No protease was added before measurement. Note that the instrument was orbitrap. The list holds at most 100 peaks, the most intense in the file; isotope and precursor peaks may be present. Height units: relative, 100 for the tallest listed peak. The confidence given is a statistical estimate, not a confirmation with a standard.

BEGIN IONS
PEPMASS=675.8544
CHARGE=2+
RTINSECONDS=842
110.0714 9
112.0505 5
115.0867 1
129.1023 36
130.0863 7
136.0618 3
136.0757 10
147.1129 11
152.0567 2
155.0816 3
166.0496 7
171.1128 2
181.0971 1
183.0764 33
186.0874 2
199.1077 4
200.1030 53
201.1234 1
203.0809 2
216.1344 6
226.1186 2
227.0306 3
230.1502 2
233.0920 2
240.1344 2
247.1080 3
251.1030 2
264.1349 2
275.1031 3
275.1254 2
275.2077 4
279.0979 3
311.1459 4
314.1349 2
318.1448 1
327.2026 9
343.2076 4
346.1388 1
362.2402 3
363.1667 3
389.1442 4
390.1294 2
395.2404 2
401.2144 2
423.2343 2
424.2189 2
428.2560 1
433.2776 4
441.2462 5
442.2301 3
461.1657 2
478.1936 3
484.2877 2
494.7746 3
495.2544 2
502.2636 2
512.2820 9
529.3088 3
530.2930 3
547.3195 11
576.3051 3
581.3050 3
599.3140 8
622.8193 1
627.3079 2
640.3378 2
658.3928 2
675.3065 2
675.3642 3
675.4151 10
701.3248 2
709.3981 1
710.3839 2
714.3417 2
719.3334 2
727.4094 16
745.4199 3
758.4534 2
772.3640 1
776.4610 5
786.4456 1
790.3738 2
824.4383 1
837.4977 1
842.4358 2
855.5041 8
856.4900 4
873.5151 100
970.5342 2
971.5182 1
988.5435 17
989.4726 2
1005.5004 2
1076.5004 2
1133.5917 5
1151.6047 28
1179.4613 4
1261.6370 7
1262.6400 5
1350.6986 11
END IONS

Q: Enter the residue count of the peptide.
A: Its length is 12 residues.

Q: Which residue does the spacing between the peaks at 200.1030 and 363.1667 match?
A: The observed gap, 163.0637, agrees with the residue mass of tyrosine (Y), 163.0633.

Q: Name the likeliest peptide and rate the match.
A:
1) AQYDPTKNASKK [confident, 99%]

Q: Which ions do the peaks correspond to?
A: 129.1023 = y1-18, 130.0863 = y1-17, 136.0757 = imm Y, 147.1129 = y1, 171.1128 = int(PT-28), 181.0971 = int(PT-18), 183.0764 = b2-17, 186.0874 = int(NA), 199.1077 = int(PT), 200.1030 = b2, 216.1344 = int(SK), 230.1502 = int(TK), 251.1030 = int(YD-28), 275.2077 = y2, 279.0979 = int(YD), 314.1349 = int(DPT), 327.2026 = int(PTK), 346.1388 = b3-17, 362.2402 = y3, 363.1667 = b3, 401.2144 = int(KNAS), 428.2560 = y8-18^2, 433.2776 = y4, 441.2462 = int(PTKN), 442.2301 = int(DPTK), 461.1657 = b4-17, 478.1936 = b4, 494.7746 = y9^2, 512.2820 = int(PTKNA), 529.3088 = y5-18, 530.2930 = y5-17, 547.3195 = y5, 576.3051 = y10^2, 599.3140 = int(PTKNAS), 640.3378 = y11^2, 658.3928 = y6-17, 758.4534 = y7-18, 776.4610 = y7, 855.5041 = y8-18, 856.4900 = y8-17, 873.5151 = y8, 970.5342 = y9-18, 971.5182 = y9-17, 988.5435 = y9, 989.4726 = b9, 1076.5004 = b10, 1133.5917 = y10-18, 1151.6047 = y10, 1350.6986 = parent

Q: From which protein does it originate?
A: Tyrosine-protein kinase ITK/TSK (ITK, Q08881), residues 144 to 155.